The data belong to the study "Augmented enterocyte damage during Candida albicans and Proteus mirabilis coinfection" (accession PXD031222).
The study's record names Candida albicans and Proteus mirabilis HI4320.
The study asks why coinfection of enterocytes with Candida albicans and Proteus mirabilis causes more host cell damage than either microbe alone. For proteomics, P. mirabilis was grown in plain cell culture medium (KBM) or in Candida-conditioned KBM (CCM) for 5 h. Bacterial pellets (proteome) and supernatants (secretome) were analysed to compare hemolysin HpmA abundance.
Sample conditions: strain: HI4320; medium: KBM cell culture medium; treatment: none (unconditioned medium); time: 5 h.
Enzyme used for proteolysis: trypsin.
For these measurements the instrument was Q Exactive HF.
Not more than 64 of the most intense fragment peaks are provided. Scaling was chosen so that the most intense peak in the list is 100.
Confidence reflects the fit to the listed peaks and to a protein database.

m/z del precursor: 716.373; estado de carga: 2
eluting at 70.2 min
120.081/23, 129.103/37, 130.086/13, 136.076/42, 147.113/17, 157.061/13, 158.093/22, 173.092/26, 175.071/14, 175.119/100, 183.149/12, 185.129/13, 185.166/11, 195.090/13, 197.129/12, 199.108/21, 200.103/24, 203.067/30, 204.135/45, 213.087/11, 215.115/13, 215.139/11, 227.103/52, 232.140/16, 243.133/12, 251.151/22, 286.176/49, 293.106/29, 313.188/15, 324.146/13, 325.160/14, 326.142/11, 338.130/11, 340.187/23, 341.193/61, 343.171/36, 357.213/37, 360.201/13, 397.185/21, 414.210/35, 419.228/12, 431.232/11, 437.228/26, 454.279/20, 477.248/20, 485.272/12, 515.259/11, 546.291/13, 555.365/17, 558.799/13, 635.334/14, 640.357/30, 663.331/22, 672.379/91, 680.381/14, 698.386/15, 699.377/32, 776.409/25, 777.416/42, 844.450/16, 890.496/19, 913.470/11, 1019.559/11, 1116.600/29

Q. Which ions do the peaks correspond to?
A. {"y1+ +K": 147.113, "y2+ +G": 204.135, "y3+ +H": 341.193, "y4+ +L": 454.279, "y5+ +W": 640.357, "y6+ +H": 777.416, "y7+ +L": 890.496, "y9+ +PE": 1116.600, "y9++": 558.799, "b2+ +SD": 203.067, "y1-H2O+": 129.103, "y1-NH3+": 130.086, "a2+": 175.071, "int(LPE)": 340.187, "int(LHW)": 437.228, "int(PELH)": 477.248, "int(PELHW)": 663.331, "int(PELHWL)": 776.409}

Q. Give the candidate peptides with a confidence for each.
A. SDLPELHWLHGK [secure]

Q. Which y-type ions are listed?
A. y1, y2, y3, y4, y5, y6, y7 and y9.